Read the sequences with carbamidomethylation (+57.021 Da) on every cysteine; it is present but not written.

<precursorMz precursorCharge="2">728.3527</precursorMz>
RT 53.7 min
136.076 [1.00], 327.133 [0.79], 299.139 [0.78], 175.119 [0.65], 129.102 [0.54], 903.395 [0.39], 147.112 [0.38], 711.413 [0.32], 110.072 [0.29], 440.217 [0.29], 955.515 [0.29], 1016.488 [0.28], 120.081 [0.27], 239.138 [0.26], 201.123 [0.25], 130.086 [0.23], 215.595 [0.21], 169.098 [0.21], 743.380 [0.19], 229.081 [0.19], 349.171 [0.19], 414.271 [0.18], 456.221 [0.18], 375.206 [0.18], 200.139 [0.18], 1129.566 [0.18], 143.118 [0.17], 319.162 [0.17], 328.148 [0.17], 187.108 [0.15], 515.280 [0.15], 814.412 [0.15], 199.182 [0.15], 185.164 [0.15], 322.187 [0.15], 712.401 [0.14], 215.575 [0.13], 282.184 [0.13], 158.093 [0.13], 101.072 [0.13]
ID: YYLICSLSHN(deam)GK
Conf.: 90%
Mods: deamidation on N10
Precursor mass error: +3.1 ppm
Bonds covered: 7 of 11
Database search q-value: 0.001
Protein: Phosphatidylinositol 4-phosphate 3-kinase C2 domain-containing subunit alpha (PIK3C2A, O00443)
Species: Homo sapiens
Order not shown by the fragments: S6-S8, N10-G11
Peaks accounted for: 110.07 (imm H), 129.10 (y1-H2O), 130.09 (y1-NH3), 136.08 (imm Y), 147.11 (y1), 187.11 (y2-NH3), 201.12 (internal-SL), 299.14 (a2), 319.16 (y3), 327.13 (b2), 440.22 (b3), 456.22 (y4), 743.38 (y7), 903.40 (y8), 1016.49 (y9), 1129.57 (y10)

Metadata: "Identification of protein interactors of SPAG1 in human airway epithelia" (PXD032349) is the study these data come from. This sample is of Homo sapiens origin. Digestion: trypsin. Instrument: Q Exactive HF; fragmentation: HCD.